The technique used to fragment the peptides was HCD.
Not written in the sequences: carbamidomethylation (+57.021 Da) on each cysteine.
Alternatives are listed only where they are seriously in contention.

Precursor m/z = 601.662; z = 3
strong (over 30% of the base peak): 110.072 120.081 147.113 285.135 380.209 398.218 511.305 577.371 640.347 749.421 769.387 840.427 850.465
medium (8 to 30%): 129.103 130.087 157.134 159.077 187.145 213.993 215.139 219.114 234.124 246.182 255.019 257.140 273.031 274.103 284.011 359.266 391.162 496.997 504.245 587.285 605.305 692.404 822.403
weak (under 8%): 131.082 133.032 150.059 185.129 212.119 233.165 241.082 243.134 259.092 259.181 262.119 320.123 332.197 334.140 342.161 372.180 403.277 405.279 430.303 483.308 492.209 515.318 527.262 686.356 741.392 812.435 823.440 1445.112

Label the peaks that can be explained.
y1 +K at 147.113, y2 +V at 246.182, y3 +L at 359.266, y4 +A at 430.303, y5 +F at 577.371, y6 +D at 692.404, y7 +G at 749.421, y8 +T at 850.465, b2 +HF at 285.135, b3 +I at 398.218, b4 +L at 511.305, b5 +E at 640.347, b6 +E at 769.387, b7 +A at 840.427, y1-H2O at 129.103, y1-NH3 at 130.087, b3-H2O at 380.209, a2 at 257.140, a4 at 483.308, a6 at 741.392, a7 at 812.435, internal TG-CO at 131.082, internal AI-CO at 157.134, internal TG at 159.077, internal AI at 185.129, internal IT-CO at 187.145, internal IT at 215.139, internal FA at 219.114, internal EE-H2O at 241.082, internal LE at 243.134, internal EE at 259.092, internal TGD at 274.103, internal GDF at 320.123, internal FAL at 332.197, internal DFA at 334.140, internal LEE at 372.180, internal GDFA at 391.162, immonium H at 110.072, immonium F at 120.081

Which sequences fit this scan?
HFILEEAITGDFALVK (confidence 0.99)

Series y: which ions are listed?
y1, y2, y3, y4, y5, y6, y7 and y8.

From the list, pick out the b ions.
b2, b3, b4, b5, b6 and b7.

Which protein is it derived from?
Succinyl-CoA:3-ketoacid coenzyme A transferase 1, mitochondrial (OXCT1, P55809), residues 196 to 211.